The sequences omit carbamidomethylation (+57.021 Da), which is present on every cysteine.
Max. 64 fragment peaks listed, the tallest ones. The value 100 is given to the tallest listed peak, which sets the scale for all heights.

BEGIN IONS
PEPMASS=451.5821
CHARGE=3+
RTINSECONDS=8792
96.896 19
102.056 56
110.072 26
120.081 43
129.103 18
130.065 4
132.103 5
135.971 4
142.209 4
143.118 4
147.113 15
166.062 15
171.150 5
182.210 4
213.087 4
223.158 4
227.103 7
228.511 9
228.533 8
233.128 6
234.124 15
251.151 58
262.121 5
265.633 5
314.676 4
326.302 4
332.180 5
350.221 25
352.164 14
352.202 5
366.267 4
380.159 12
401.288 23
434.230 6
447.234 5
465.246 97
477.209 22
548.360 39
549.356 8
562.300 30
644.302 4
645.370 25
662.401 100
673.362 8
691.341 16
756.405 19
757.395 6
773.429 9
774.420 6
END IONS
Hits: {"LHVDPENFRLL": "secure, 99%"}
Modified residues: none
Formula: C62H97N17O17
Monoisotopic mass: 1351.7248 Da
Mass error: -0.3 ppm
Intensity explained: 74%
Backbone bonds with an ion: 8 of 10
Neutral mass: 1351.724 Da
Residues the ladder does not order: L1-H2, R9-L10
Interpreted peaks:
102.056 Imm-E
110.072 Imm-H
120.081 Imm-F
132.103 y1
213.087 int(DP)
223.158 a2
227.103 int(PE)
233.128 b4^2+
234.124 int(NF-CO)
251.151 b2
262.121 int(NF)
350.221 b3
352.164 int(HVD)
401.288 y3
447.234 b4-H2O
465.246 b4
548.360 y4
562.300 b5
645.370 y5-NH3
662.401 y5
691.341 b6
773.429 y6-H2O
774.420 y6-NH3

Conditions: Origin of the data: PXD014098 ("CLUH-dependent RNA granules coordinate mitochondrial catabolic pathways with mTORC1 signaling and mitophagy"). The sample was taken from Mus musculus. Experimental condition: material: primary hepatocytes; genotype: liver-specific Cluh knockout. The protease here was trypsin. Recorded with HCD fragmentation (instrument: Q Exactive).